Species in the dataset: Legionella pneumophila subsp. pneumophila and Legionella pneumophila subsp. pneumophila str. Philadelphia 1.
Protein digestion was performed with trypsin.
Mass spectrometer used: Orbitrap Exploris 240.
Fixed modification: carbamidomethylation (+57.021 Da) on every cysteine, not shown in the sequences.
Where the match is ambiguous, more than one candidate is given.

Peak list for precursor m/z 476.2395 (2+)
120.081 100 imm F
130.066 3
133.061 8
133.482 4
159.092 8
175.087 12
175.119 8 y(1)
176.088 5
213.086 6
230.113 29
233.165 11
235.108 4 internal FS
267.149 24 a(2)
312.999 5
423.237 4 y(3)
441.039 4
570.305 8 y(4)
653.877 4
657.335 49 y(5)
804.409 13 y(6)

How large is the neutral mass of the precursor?
(m/z − 1.00728) × 2 = 950.464 Da.

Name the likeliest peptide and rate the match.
{"FFSFFTR": 0.99}